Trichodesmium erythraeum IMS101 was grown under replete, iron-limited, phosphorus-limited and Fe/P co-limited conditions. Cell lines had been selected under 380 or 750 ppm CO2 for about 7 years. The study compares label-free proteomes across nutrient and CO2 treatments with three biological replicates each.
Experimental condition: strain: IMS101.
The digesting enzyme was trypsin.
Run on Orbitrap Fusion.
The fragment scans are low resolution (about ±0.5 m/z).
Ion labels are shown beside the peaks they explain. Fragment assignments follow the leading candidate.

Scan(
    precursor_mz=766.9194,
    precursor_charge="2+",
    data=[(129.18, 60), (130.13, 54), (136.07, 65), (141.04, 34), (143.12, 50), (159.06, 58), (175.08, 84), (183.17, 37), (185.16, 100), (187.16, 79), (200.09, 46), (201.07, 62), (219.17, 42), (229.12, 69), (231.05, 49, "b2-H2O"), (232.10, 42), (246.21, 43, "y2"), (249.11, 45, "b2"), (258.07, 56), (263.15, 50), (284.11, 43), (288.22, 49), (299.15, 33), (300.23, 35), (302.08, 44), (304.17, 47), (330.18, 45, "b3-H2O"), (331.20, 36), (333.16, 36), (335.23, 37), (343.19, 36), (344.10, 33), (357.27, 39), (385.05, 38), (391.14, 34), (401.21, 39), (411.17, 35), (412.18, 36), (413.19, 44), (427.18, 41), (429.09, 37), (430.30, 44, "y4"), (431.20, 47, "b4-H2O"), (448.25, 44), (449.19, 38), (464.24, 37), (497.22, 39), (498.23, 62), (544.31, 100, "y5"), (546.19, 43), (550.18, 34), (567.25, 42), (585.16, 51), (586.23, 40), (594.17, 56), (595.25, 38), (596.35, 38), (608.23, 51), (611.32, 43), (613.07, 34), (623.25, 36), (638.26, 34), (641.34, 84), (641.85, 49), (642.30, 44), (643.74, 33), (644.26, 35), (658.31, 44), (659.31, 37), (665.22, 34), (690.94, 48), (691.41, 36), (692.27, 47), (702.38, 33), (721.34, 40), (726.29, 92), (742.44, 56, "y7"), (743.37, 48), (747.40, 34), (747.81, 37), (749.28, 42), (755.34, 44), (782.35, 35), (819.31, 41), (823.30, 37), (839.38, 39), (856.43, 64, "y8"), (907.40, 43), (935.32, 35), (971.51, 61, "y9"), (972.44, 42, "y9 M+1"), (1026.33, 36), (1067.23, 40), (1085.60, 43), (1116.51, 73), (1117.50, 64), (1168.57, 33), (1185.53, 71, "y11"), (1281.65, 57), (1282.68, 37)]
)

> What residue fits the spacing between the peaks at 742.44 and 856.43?
The observed gap, 113.99, agrees with the residue mass of asparagine (N), 114.04.

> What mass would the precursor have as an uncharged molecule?
Subtract 1.00728 from the m/z and multiply the result by 2: 1531.824 Da.

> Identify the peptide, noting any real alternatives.
1. FTVTLDNPTNAIVK (high)

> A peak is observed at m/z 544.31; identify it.
It is y5 at m/z 544.31: the last 5 residues (NAIVK), charge 1+.

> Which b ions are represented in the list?
b2.